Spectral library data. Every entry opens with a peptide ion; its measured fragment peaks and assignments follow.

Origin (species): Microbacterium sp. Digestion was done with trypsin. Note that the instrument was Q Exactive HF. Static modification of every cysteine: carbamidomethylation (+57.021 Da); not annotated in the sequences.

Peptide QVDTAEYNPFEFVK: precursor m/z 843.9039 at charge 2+
mz 120.081 intens 36 = imm(F)
mz 129.102 intens 24 = y1-H2O
mz 130.086 intens 10 = y1-NH3
mz 136.076 intens 6 = imm(Y)
mz 138.092 intens 9
mz 145.097 intens 5 = int. TA-CO
mz 147.113 intens 36 = y1
mz 155.118 intens 18
mz 173.092 intens 9 = int. TA
mz 175.119 intens 7
mz 182.128 intens 38
mz 183.113 intens 85
mz 189.086 intens 14 = int. DT-CO
mz 199.071 intens 17 = int. DT-H2O
mz 200.139 intens 100 = a2
mz 210.124 intens 8 = b2-H2O
mz 211.108 intens 21 = b2-NH3
mz 212.799 intens 10
mz 215.102 intens 5 = int. VD
mz 217.083 intens 10 = int. DT
mz 217.133 intens 9
mz 228.134 intens 21 = b2
mz 246.181 intens 18 = y2
mz 325.150 intens 17 = b3-H2O
mz 326.135 intens 6 = b3-NH3
mz 374.171 intens 22 = int. PFE
mz 393.251 intens 10 = y3
mz 409.171 intens 36
mz 427.183 intens 24 = b4-NH3
mz 474.273 intens 16
mz 480.206 intens 19
mz 498.226 intens 8
mz 522.290 intens 6 = y4
mz 766.411 intens 33 = y6
mz 767.409 intens 33
mz 881.457 intens 25
mz 904.384 intens 8
mz 1044.522 intens 28
mz 1172.557 intens 8 = y9
mz 1173.567 intens 36
mz 1243.582 intens 6 = y10
mz 1244.599 intens 19
mz 1345.645 intens 9
mz 1459.656 intens 6 = y12
mz 1460.680 intens 32
Estimated confidence: 99%